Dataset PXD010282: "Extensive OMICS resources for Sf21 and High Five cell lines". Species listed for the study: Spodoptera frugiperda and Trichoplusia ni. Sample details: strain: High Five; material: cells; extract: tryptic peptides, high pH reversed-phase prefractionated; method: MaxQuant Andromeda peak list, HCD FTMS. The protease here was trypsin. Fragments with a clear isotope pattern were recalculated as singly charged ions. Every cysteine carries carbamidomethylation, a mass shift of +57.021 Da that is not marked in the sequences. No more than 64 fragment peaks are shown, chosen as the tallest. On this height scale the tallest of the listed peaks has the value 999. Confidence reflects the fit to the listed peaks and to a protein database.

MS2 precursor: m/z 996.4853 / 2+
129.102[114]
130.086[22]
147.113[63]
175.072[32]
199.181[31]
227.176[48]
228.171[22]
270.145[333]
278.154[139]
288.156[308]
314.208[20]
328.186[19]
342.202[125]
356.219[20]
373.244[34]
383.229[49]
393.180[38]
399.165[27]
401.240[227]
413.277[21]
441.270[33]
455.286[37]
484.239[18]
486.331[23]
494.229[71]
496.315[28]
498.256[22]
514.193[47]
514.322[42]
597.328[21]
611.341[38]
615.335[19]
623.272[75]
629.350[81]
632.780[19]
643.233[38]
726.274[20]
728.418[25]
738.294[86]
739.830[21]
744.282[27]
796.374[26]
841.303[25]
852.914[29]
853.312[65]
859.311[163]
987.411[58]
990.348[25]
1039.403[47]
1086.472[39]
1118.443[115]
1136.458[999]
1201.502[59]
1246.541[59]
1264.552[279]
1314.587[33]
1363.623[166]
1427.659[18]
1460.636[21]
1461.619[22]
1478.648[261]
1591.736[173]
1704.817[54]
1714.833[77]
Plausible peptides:
1) SSIILDVKPWDDETDMK 50%
2) SSILLDVKPWDDETDMK 50%
Measured neutral mass: 1990.956 Da
Labelled peaks under the best match: {"y1": 147.113, "y2": 278.154, "y3": 393.180, "y4": 494.229, "y5": 623.272, "y6": 738.294, "y8": 1039.403, "y9": 1136.458, "y10": 1264.552, "y10 2+": 632.780, "y11": 1363.623, "y12": 1478.648, "y12 2+": 739.830, "y13": 1591.736, "y13 2+": 796.374, "y14": 1704.817, "y14 2+": 852.914, "b2": 175.072, "b3": 288.156, "b4": 401.240, "b5": 514.322, "b6": 629.350, "b7": 728.418, "b15": 1714.833, "y1-H2O": 129.102, "y1-NH3": 130.086, "y9-H2O": 1118.443, "y10-H2O": 1246.541, "y12-H2O": 1460.636, "y12-NH3": 1461.619, "b3-H2O": 270.145, "b4-H2O": 383.229, "b5-H2O": 496.315, "b6-H2O": 611.341, "a4": 373.244, "a5": 486.331, "internal-II-CO": 199.181, "internal-II": 227.176, "internal-VK": 228.171, "internal-SII": 314.208, "internal-LDV": 328.186, "internal-ILD": 342.202, "internal-PWD": 399.165, "internal-ILDV": 441.270, "internal-IILD": 455.286, "internal-PWDD": 514.193, "internal-PWDDE": 643.233, "internal-PWDDET": 744.282}